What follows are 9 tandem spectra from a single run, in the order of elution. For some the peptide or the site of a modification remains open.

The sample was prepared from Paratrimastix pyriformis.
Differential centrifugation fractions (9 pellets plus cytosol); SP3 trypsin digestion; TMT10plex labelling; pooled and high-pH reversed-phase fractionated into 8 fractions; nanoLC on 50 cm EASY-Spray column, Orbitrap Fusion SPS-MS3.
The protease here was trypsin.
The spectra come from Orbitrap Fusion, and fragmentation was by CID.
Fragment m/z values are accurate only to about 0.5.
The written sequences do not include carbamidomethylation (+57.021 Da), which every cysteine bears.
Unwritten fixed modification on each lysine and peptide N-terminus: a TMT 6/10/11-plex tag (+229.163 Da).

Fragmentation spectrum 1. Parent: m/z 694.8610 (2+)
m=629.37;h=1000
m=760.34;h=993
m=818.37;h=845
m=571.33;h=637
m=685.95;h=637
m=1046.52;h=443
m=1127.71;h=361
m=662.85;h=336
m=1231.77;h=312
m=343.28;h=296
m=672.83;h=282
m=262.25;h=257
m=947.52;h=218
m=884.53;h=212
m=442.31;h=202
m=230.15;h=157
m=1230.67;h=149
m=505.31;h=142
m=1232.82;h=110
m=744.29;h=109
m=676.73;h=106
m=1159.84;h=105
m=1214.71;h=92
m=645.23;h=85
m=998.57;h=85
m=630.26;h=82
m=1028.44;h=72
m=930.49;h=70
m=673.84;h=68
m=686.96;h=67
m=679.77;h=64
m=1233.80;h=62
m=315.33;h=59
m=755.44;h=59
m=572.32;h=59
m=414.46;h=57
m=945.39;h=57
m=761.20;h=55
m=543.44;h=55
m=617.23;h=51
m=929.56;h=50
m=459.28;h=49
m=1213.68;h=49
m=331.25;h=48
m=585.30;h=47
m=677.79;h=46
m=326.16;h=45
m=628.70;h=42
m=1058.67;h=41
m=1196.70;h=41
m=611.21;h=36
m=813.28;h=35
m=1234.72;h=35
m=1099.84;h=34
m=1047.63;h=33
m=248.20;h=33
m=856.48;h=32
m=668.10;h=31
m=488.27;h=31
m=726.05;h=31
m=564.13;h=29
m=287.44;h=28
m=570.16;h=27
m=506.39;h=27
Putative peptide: TQWN(+0.98)GQTPAR
Assignment confidence: secure, 99%
Also possible: nothing close
Molecular formula: C57[13C]4H94N17[15N]O19; Theoretical neutral mass: 1387.7047 Da; Error: +2.0 ppm; Bond coverage: 7 of 9; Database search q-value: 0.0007; Stretches of unproven order: G5-Q6, P8-A9
Ion assignments:
  629.37 y6
  760.34 b4
  685.95 parent-18(2+)
  1046.52 b7
  343.28 y3
  442.31 b2-17
  744.29 y7
  1214.71 b9
  645.23 b3
  630.26 y6 M+1
  1028.44 b7-18
  930.49 y8
  315.33 y6(2+)
  945.39 b6
  761.20 b4 M+1
  617.23 a3
  459.28 b2
  331.25 b1
  326.16 y3-17
  1058.67 y9
  1196.70 b9-18
  611.21 y6-18
  1047.63 b7 M+1

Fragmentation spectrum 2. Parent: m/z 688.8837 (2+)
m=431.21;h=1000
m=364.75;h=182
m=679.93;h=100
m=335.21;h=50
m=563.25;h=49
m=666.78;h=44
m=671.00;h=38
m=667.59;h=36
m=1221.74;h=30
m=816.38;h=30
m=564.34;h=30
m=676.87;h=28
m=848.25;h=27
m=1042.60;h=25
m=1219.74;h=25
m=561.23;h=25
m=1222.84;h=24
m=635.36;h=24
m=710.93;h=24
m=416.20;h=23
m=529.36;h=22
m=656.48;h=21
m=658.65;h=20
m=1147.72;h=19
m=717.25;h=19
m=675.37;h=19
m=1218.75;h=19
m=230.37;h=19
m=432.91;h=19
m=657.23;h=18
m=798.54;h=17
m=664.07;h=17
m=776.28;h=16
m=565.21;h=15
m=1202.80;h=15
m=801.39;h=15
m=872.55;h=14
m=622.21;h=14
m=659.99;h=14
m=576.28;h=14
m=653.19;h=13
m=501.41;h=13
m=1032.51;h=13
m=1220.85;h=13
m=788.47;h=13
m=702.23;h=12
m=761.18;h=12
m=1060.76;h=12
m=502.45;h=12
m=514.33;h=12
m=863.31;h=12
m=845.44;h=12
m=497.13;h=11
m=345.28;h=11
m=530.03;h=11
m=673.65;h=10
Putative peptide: SSTAVTSPLER
Assignment confidence: probable, 90%
Also possible: nothing close
Molecular formula: C55[13C]4H102N15[15N]O21; Theoretical neutral mass: 1375.7510 Da; Error: +1.3 ppm; Bond coverage: 0 of 10; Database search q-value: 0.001; Cleavage: one end was not made by the enzyme; Stretches of unproven order: S1-R11
Ion assignments:
  679.93 parent-18(2+)
  1042.60 y10-18

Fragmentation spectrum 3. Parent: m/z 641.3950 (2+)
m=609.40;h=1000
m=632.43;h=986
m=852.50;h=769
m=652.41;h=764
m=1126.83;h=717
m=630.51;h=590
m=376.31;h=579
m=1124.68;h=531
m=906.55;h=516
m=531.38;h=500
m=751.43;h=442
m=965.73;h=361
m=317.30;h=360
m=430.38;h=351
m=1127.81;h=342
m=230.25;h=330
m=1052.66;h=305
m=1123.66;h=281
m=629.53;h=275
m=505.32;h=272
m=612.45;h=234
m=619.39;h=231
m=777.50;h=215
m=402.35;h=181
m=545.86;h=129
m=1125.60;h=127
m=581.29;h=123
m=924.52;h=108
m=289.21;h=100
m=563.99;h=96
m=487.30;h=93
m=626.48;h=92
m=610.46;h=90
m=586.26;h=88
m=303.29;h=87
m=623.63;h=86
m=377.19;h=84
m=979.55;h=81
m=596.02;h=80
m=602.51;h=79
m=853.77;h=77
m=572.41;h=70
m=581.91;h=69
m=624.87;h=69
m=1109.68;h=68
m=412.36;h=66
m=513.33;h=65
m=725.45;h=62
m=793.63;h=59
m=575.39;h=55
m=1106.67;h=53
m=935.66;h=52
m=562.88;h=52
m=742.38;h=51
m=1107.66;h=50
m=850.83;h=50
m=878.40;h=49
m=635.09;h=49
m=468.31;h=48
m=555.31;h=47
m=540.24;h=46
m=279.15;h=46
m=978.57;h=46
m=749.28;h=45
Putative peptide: SITVFEK
Assignment confidence: secure, 99%
Also possible: nothing close
Molecular formula: C54[13C]8H102N10[15N]2O16; Theoretical neutral mass: 1280.7746 Da; Error: +0.7 ppm; Bond coverage: 6 of 6; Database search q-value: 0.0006; Cleavage: one end was not made by the enzyme; Stretches of unproven order: none
Ion assignments:
  632.43 parent-18(2+)
  852.50 y5
  652.41 y3
  630.51 b4
  376.31 y1
  906.55 b6
  531.38 b3
  751.43 y4
  965.73 y6
  317.30 b1
  430.38 b2
  505.32 y2
  612.45 b4-18
  777.50 b5
  402.35 a2
  289.21 a1
  487.30 y2-18
  377.19 y1 M+1
  602.51 a4
  412.36 b2-18
  513.33 b3-18

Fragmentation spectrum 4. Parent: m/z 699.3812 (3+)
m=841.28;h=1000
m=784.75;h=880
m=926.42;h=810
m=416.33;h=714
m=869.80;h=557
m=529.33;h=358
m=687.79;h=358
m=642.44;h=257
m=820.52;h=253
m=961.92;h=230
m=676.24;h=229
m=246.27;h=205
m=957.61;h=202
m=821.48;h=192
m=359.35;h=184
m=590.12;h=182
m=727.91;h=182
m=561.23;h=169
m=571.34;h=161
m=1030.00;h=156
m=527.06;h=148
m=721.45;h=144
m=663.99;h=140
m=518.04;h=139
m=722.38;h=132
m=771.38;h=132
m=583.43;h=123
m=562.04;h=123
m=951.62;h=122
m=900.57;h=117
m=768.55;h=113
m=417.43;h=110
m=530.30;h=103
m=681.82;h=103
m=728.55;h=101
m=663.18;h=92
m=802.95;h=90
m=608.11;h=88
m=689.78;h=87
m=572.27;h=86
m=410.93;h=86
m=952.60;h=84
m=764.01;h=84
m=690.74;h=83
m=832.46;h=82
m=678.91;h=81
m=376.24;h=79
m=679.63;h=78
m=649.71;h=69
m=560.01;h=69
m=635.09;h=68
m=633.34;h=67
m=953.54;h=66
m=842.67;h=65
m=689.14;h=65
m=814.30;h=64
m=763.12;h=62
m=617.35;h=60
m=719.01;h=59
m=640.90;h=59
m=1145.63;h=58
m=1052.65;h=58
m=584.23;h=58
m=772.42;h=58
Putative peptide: NYTLVMTSGQ(+0.98)EIIGIAR
Assignment confidence: secure, 98%
Also possible: nothing close
Molecular formula: C89[13C]4H155N22[15N]O29S; Theoretical neutral mass: 2095.1186 Da; Error: +1.5 ppm; Bond coverage: 12 of 16; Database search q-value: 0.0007; Stretches of unproven order: N1-L4, A16-R17
Ion assignments:
  841.28 b13(2+)
  784.75 b12(2+)
  926.42 b15(2+)
  416.33 y4
  869.80 b14(2+)
  529.33 y5
  642.44 y6
  820.52 b5
  246.27 y2
  957.61 y9
  359.35 y3
  727.91 b11(2+)
  721.45 b4
  771.38 y7
  951.62 b6
  900.57 y8
  417.43 y4 M+1
  530.30 y5 M+1
  952.60 b6 M+1
  679.63 y13-18(2+)
  719.01 b11-18(2+)
  1145.63 y11
  1052.65 b7
  772.42 y7 M+1

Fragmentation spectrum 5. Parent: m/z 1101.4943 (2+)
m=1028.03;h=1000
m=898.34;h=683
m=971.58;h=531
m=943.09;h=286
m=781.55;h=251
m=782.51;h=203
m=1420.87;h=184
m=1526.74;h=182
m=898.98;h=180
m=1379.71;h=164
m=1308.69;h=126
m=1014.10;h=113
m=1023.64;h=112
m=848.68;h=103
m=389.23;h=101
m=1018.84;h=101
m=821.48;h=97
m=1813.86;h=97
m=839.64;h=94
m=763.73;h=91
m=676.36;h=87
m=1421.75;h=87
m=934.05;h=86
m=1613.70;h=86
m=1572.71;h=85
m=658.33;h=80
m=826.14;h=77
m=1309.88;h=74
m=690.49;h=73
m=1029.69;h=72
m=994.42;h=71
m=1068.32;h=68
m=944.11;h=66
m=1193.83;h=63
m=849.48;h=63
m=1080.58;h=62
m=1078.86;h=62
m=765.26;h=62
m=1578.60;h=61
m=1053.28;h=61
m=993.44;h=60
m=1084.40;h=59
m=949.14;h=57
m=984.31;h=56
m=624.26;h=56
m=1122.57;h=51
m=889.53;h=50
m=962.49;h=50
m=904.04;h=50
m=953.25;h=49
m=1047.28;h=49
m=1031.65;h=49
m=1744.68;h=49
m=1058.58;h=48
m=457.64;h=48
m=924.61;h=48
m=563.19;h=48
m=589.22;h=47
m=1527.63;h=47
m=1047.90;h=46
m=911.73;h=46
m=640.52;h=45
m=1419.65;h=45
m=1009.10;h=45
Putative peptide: DQGQCGSCWAFSTVAGIE
Assignment confidence: probable, 90%
Also possible: nothing close
Molecular formula: C90[13C]4H141N24[15N]O32S2; Theoretical neutral mass: 2200.9720 Da; Error: +0.9 ppm; Bond coverage: 7 of 17; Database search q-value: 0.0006; Cleavage: one end was not made by the enzyme; Stretches of unproven order: D1-S7, T13-V14, A15-E18
Ion assignments:
  1526.74 b11
  1379.71 b10
  1308.69 b9
  389.23 y4
  1813.86 b14
  676.36 y7
  1613.70 b12
  1309.88 b9 M+1
  1080.58 y10
  1122.57 b8
  962.49 b7
  1527.63 b11 M+1
  640.52 b4-18

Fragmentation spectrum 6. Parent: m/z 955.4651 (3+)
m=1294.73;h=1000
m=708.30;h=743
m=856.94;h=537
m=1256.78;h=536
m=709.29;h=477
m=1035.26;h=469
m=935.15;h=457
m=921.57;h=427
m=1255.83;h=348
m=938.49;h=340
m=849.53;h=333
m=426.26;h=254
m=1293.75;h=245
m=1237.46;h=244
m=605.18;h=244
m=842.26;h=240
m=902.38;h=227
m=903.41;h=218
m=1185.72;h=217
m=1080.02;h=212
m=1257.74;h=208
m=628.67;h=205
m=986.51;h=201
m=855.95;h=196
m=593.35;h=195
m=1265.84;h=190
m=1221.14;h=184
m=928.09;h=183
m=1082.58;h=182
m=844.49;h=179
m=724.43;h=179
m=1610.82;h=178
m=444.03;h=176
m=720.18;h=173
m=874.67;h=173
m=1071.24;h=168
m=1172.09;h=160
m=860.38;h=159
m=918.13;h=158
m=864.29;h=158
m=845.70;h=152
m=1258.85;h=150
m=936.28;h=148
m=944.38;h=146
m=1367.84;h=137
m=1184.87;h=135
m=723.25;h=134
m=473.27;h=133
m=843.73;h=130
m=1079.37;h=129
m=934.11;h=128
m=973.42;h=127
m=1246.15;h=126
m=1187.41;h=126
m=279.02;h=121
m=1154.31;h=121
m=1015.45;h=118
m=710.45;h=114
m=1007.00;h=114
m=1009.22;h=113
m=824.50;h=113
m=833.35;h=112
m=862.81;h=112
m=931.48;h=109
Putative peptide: APPPMYGQLAPTQQMMGQPGQFPY
Assignment confidence: probable, 90%
Also possible: nothing close
Molecular formula: C127[13C]4H195N30[15N]O35S3; Theoretical neutral mass: 2863.3699 Da; Error: +1.3 ppm; Bond coverage: 7 of 23; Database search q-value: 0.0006; Cleavage: one end was not made by the enzyme; Stretches of unproven order: A1-L9, P11-M16, P19-Q21, P23-Y24
Ion assignments:
  708.30 y6
  1255.83 b10
  426.26 y3
  1293.75 b22(2+)
  986.51 b16(2+)
  593.35 y5-18
  1184.87 b9
  1079.37 b18(2+)
  279.02 y2
  1015.45 b17(2+)

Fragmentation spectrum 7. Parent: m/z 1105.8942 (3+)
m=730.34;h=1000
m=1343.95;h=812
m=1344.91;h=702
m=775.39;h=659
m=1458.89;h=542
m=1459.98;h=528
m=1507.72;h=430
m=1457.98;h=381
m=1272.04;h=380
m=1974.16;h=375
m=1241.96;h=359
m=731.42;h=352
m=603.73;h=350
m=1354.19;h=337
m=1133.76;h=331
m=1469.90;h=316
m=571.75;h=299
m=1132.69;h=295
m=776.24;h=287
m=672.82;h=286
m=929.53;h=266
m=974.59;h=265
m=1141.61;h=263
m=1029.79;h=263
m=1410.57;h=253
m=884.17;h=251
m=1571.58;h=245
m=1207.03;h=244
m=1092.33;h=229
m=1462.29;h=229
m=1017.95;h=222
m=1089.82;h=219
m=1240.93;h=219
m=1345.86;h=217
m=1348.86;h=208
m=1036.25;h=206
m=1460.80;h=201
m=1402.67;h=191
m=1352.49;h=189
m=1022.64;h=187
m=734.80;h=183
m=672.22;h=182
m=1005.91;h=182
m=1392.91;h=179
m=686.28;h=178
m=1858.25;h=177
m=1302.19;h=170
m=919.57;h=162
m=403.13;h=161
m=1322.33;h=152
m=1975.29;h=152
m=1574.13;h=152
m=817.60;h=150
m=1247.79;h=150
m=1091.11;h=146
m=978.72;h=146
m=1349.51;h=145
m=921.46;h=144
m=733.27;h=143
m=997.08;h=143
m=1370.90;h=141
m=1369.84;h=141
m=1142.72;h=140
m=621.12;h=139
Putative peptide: ITTGQ(+0.98)PSNLVEVDCLDPNPFITAAEVER
Assignment confidence: uncertain, 45%
Also possible: ITTGQPSN(+0.98)LVEVDCLDPNPFITAAEVER [outside chance, 35%]
The doubt is over which residue is modified.
Ion assignments for the first candidate:
  730.34 y13(2+)
  1343.95 y12
  1344.91 y12 M+1
  775.39 y7
  1458.89 y13
  1459.98 y13 M+1
  1241.96 b10
  603.73 y5
  1469.90 b12
  1132.69 y10
  776.24 y7 M+1
  672.82 y12(2+)
  929.53 b15(2+)
  1571.58 b27(2+)
  1392.91 b24(2+)
  1858.25 b15
  403.13 y3
  1370.90 b11

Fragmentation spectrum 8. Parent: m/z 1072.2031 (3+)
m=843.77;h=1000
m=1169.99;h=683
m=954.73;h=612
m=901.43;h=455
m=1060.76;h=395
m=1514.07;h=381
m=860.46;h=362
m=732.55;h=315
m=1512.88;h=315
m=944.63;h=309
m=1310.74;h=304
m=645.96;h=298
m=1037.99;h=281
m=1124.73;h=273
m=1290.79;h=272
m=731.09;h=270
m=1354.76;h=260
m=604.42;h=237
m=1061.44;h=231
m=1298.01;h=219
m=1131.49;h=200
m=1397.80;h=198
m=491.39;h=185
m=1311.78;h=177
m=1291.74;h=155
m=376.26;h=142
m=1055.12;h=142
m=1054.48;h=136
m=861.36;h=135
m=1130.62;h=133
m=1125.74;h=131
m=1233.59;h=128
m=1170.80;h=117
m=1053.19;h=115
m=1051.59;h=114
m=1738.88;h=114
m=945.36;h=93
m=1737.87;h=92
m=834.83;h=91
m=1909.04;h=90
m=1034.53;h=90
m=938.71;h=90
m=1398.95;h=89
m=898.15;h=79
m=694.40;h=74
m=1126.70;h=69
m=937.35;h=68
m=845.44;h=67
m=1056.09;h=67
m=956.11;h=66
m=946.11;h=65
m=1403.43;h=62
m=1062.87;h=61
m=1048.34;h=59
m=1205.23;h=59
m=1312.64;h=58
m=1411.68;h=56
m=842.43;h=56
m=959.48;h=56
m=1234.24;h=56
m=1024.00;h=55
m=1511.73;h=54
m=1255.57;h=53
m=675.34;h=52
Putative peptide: DTFTM(+15.99)LDAWSDPQGLCGNVQGALDK at M+1
Assignment confidence: favoured, 65%
Also possible: DTFTM(+15.99)LDAWSDPQ(+0.98)GLCGNVQGALDK [outside chance, 15%]; DTFTM(+15.99)LDAWSDPQGLCGN(+0.98)VQGALDK [outside chance, 10%]
A deamidated peptide is hard to tell from a heavier isotope of the unmodified one.
Ion assignments for the first candidate:
  843.77 y14(2+)
  954.73 b6
  901.43 y15(2+)
  860.46 y6
  732.55 y5
  944.63 y16(2+)
  1310.74 y22(2+)
  645.96 y10(2+)
  1037.99 y17(2+)
  1290.79 y10
  731.09 y12(2+)
  604.42 y3
  491.39 y2
  1291.74 y10 M+1
  376.26 y1
  861.36 y6 M+1
  1130.62 y9 or y19(2+)
  1051.59 b7-18
  694.40 b4
  1511.73 b11-17

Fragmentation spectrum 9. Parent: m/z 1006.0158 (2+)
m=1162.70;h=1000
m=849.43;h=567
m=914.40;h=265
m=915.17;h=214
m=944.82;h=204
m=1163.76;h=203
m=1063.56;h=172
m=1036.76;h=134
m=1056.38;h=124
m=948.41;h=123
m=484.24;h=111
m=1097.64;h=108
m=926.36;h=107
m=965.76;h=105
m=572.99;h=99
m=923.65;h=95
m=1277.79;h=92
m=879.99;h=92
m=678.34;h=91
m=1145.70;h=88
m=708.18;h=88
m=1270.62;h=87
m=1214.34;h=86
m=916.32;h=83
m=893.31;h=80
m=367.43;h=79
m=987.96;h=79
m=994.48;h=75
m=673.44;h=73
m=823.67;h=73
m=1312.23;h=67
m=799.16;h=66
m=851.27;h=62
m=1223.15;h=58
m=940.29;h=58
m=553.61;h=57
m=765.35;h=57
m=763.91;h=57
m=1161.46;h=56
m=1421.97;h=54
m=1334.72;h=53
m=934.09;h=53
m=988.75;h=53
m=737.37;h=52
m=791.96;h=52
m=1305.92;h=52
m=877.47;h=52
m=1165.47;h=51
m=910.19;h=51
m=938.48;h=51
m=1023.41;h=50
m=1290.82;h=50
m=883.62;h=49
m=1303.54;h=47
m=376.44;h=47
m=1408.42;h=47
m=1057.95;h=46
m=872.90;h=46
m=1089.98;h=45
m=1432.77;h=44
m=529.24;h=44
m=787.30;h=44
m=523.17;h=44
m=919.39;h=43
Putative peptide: VDVYNGADVPATDVSIF
Assignment confidence: uncertain, 60%
Also possible: nothing close
Ion assignments:
  1162.70 b9
  849.43 y8
  1163.76 b9 M+1
  1063.56 y10 or b8
  948.41 b7 or y9
  678.34 a4
  1145.70 b9-17
  877.47 b6